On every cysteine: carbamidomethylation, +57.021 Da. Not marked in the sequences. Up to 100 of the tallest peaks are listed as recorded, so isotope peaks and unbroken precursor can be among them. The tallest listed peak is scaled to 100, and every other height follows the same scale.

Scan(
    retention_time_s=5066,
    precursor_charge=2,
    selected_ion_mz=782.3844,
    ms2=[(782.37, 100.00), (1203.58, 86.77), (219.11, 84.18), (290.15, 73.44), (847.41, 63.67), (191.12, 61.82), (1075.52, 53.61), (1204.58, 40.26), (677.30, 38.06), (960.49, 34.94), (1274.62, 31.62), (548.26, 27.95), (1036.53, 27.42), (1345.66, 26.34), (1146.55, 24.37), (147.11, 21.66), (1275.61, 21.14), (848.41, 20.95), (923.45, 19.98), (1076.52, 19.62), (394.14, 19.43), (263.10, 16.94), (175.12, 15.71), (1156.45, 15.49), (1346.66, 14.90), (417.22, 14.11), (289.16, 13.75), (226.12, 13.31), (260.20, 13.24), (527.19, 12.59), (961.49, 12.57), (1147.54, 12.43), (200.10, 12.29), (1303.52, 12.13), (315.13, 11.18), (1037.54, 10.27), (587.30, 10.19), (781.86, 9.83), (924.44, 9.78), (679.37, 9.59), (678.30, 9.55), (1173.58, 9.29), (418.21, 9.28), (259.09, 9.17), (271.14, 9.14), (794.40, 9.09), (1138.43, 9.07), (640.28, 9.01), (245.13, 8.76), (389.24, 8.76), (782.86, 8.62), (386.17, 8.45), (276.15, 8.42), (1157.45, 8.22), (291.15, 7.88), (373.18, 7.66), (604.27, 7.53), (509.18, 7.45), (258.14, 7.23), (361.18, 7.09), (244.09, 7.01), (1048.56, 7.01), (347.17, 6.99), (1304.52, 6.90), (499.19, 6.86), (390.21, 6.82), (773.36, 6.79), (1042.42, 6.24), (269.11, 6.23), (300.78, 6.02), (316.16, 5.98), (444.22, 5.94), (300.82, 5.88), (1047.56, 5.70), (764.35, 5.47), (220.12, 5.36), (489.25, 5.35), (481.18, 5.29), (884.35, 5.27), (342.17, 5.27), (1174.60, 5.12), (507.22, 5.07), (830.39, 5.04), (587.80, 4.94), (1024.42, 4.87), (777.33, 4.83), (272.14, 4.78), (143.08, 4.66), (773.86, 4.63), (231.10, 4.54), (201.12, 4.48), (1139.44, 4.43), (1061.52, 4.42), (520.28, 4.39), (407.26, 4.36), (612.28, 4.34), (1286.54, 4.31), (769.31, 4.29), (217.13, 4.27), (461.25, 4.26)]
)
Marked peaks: [(175.12, "y1 +R"), (289.16, "y2 +N"), (417.22, "y3 +Q"), (548.26, "y4 +M"), (677.30, "y5 +E"), (847.41, "y6 +K[Acetyl]"), (960.49, "y7 +I"), (1075.52, "y8 +D"), (1146.55, "y9 +A"), (1203.58, "y10 +G"), (1274.62, "y11 +A"), (1345.66, "y12 +A"), (219.11, "b2 +AF"), (290.15, "b3 +A"), (361.18, "b4 +A"), (418.21, "b5 +G"), (489.25, "b6 +A"), (604.27, "b7 +D"), (830.39, "y6-17"), (272.14, "b3-18"), (191.12, "a2"), (390.21, "a5"), (461.25, "a6"), (143.08, "internal-AA"), (200.10, "internal-AAG"), (244.09, "internal-GAD"), (271.14, "internal-AAGA"), (315.13, "internal-AGAD"), (347.17, "internal-FAAG"), (220.12, "b2 iso1"), (291.15, "b3 iso1"), (678.30, "y5 iso1"), (848.41, "y6 iso1"), (961.49, "y7 iso1"), (1076.52, "y8 iso1"), (1204.58, "y10 iso1"), (1275.61, "y11 iso1"), (1346.66, "y12 iso1")]
First choice: AFAAGADIK[Acetyl]EMQNR
Assignment confidence: 0.90
Mods: acetylation on K9
Molecular formula: C66H106N20O22S
Theoretical neutral mass: 1562.7511 Da
Precursor error: +2.0 ppm
Explained intensity: 59%
Source protein: Enoyl-CoA hydratase, mitochondrial (Echs1, P14604)
Location: 93-106
Species: Rattus norvegicus
Residues whose order the peaks leave open: A1-F2

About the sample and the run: This one is from Rattus norvegicus. The proteins were cleaved with trypsin. Mass spectrometer: Q Exactive. Fragmentation method: HCD.